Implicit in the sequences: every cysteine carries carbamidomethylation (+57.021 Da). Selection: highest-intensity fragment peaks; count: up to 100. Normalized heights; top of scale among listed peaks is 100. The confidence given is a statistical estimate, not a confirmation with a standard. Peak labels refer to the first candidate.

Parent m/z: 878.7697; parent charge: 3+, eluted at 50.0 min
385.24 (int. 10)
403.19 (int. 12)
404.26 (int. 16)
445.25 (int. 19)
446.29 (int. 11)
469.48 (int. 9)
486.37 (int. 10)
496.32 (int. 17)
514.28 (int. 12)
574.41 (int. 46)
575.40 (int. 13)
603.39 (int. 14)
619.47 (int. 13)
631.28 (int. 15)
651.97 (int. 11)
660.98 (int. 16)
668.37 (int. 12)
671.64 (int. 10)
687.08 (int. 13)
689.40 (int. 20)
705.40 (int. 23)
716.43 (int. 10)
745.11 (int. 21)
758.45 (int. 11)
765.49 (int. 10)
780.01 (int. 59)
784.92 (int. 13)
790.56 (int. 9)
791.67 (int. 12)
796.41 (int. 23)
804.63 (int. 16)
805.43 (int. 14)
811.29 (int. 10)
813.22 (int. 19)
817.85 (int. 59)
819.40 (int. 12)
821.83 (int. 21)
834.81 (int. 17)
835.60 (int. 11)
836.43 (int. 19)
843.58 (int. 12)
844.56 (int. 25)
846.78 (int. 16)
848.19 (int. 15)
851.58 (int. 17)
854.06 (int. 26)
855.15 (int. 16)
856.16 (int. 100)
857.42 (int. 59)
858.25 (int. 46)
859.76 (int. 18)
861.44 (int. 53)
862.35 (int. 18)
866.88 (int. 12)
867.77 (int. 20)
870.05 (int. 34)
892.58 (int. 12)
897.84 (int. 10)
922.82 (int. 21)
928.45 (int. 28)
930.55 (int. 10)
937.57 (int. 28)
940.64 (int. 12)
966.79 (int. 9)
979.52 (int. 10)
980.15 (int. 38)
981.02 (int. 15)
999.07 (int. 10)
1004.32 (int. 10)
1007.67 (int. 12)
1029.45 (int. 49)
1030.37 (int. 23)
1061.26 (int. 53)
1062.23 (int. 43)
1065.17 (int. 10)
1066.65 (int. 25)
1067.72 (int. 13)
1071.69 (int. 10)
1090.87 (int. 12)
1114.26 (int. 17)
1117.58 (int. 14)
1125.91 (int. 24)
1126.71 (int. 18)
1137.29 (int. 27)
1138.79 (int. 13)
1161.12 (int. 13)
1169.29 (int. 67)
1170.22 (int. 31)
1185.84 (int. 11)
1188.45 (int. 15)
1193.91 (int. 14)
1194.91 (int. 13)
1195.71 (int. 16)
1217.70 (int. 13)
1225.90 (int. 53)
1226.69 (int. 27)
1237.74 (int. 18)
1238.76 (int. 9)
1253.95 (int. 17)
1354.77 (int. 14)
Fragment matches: b4 (385.24) | y4 (445.25) | b5-H2O (496.32) | b5 (514.28) | y5 (574.41) | y5 iso1 (575.40) | b11++ (619.47) | y6 (689.40) | y20+++ (780.01) | b14++ (784.92) | y21+++ (817.85) | y7 (836.43) | y15++ (854.06) | y16++ (922.82) | b8 (928.45) | y8 (937.57) | y17++ (979.52) | y18++ (1061.26) | y9 (1066.65) | y9 iso1 (1067.72) | y19++ (1125.91) | b10 (1138.79) | y20++ (1169.29) | y21++ (1225.90) | b11 (1237.74) | b11 iso1 (1238.76)
Ranked matches:
- AILSEYNHPLVTMVETM(ox)DEAARK, probable, 95%
Mods: oxidation on M17
Elemental formula: C113H184N30O38S2
Precursor mass error: +1.6 ppm
Cleavages seen: 15 of 22
Protein match: Succinate--CoA ligase [ADP-forming] subunit beta (sucC, U1FB21)
Protein's organism: Cutibacterium granulosum

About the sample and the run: Species of origin: Cutibacterium granulosum DSM 20700. Enzymatic digestion was performed using trypsin. The measurements used Orbitrap Fusion Lumos as the mass spectrometer and CID for fragmentation. Fragment tolerance: 0.5 m/z.